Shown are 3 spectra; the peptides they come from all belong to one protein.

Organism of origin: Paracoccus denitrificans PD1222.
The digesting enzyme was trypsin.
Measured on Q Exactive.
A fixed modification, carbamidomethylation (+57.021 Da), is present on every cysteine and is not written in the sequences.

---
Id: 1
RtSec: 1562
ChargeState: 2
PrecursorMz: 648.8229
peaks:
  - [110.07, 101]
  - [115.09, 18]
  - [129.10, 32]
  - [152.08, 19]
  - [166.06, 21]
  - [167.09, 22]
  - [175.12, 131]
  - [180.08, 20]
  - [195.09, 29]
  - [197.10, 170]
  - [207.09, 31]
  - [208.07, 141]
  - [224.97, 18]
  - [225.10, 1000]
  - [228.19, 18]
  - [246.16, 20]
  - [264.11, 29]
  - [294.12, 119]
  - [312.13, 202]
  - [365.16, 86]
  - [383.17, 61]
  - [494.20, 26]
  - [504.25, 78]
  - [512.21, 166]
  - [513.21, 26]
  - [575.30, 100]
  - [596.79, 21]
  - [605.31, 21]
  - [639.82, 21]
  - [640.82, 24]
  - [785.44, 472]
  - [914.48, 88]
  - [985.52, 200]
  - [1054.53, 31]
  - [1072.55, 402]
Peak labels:
110.07 immonium H
175.12 y1
197.10 a2
207.09 b2-H2O
225.10 b2
246.16 y2
294.12 b3-H2O
312.13 b3
365.16 b4-H2O
383.17 b4
494.20 b5-H2O
512.21 b5
575.30 y5
596.79 y11-NH3(2+)
605.31 y11(2+)
639.82 prec-H2O(2+)
785.44 y7
914.48 y8
985.52 y9
1054.53 y10-H2O
1072.55 y10
Proposed sequence: SHSAEPLPMTAR, 99%

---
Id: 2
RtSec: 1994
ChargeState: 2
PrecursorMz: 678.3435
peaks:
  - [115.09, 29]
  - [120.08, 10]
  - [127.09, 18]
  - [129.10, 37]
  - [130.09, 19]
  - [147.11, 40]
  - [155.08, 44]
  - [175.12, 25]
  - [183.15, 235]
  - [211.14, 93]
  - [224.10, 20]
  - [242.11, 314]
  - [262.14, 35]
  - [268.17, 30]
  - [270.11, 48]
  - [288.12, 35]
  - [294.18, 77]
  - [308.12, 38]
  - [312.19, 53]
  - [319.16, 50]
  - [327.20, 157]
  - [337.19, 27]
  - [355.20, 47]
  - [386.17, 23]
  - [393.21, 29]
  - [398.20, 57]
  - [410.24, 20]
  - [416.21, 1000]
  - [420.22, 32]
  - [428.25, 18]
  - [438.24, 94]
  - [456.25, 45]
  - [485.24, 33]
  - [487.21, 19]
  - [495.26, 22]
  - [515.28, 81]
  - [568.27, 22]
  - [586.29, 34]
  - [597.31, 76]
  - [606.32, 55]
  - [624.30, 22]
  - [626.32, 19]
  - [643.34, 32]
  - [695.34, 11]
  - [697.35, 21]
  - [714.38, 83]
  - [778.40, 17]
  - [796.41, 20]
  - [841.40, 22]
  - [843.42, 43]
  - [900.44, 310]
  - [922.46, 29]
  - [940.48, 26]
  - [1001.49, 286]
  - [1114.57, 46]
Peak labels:
127.09 internal GP-CO
129.10 y1-H2O
130.09 y1-NH3
147.11 y1
155.08 internal GP
183.15 internal PL-CO
211.14 internal PL
224.10 b3-H2O
242.11 b3
262.14 y2
268.17 internal GPL
270.11 internal PGD
288.12 internal TGE
294.18 internal PLT-H2O
312.19 internal PLT
319.16 y3
327.20 a4
337.19 b4-H2O
355.20 b4
386.17 internal GEAQ
398.20 y4-H2O
416.21 y4
428.25 a5
438.24 b5-H2O
456.25 b5
495.26 b6-H2O
515.28 y5
597.31 y12-H2O(2+)
606.32 y12(2+)
624.30 b7-H2O
643.34 y6
695.34 b8-H2O
697.35 y7-NH3
714.38 y7
841.40 b9
843.42 y8
900.44 y9
922.46 b10-H2O
940.48 b10
1001.49 y10
1114.57 y11
Proposed sequence: SGPLTGEAQVPGDK, 99%

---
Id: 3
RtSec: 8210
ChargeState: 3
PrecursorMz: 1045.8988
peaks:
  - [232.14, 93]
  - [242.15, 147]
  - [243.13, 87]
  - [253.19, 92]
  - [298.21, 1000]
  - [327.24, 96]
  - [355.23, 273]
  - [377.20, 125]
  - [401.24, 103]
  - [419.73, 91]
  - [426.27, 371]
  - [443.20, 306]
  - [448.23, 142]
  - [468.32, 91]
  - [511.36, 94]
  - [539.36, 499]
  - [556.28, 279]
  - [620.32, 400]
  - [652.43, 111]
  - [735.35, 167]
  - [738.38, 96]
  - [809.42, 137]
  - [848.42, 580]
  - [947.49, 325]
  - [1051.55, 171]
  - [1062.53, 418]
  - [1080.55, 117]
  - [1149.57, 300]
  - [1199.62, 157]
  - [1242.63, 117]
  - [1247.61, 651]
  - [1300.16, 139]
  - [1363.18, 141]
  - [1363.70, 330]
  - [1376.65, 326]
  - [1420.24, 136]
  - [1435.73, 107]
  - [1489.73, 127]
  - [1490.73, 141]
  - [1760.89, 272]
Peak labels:
242.15 internal LGA
243.13 internal LE
298.21 b3
355.23 internal ILGA
377.20 y3
448.23 y4
468.32 b5
511.36 a6
539.36 b6
620.32 y6
652.43 b7
735.35 y7
848.42 y8
947.49 y9
1062.53 y10
1149.57 y22(2+)
1242.63 y24(2+)
1247.61 y12
1363.18 y27(2+)
1376.65 y13
1489.73 y14
1490.73 y14+i
1760.89 y17
Proposed sequence: ALILGALSVGETHITGLLEGQDVLDTAAAMR, 99%

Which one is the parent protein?
3-phosphoshikimate 1-carboxyvinyltransferase (aroA, A1B474).

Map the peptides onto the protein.
SHSAEPLPMTAR (2-13), SGPLTGEAQVPGDK (15-28), ALILGALSVGETHITGLLEGQDVLDTAAAMR (34-64).

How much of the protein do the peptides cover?
57 of its 443 residues (13%).